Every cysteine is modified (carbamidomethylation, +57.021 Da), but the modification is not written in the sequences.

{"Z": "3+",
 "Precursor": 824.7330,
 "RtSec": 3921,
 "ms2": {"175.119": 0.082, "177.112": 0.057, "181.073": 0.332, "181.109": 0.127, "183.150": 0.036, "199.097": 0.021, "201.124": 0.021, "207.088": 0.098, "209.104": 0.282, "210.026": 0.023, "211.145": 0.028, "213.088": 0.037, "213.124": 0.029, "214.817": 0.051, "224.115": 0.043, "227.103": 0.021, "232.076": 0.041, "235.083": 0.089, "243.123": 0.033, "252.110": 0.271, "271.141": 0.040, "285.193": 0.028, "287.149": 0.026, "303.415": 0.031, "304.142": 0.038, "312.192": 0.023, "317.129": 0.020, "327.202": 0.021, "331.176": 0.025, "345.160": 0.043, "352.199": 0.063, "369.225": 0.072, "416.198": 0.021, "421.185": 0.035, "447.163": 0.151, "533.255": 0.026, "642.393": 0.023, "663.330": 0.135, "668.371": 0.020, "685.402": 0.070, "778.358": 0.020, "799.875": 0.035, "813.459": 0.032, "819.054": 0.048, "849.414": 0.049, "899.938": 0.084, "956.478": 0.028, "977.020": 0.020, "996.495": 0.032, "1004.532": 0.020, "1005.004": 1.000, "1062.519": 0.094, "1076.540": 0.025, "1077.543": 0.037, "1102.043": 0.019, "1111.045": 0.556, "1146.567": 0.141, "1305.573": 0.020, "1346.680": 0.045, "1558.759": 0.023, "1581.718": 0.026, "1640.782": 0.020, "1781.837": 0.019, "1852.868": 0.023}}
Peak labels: 1005.00 (y16^2+) | 1111.05 (y18^2+) | 181.07 (b1) | 252.11 (b2) | 1146.57 (y19^2+) | 663.33 (y5) | 1062.52 (y17^2+) | 899.94 (y14^2+) | 175.12 (y1) | 369.23 (y3) | 352.20 (y3-17) | 849.41 (y13^2+) | 819.05 (parent-17^3+) | 224.12 (a2) | 213.09 (internal PD) | 183.15 (internal PL-28) | 799.88 (y12^2+) | 996.50 (y16-17^2+) | 211.15 (internal PL) | 956.48 (y15^2+) | 533.26 (y8^2+) | 1581.72 (y12-17) | 312.19 (internal PLT) | 201.12 (internal TV) | 1305.57 (y10-17) | 778.36 (y6) | 1102.04 (y18-18^2+) | 1781.84 (y14-17)
Ranking:
1) (+43.01)-HAPDPLTVYLQEMRDYMPPR, high, 85%
Elemental formula: C109H166N30O32S2
Theoretical neutral mass: 2471.1726 Da
Mass error: +1.9 ppm
Matched intensity: 66%
Cleavages seen: 13 of 19
Taxon: Candidatus Nitrospira
Observed mass: 2471.177 Da
Order not shown by the fragments: Y9-E12, M13-R14, Y16-M17

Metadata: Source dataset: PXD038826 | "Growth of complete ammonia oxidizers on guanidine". Taxon: Candidatus Nitrospira inopinata. Cleavage enzyme: trypsin. Setup: Q Exactive HF, HCD.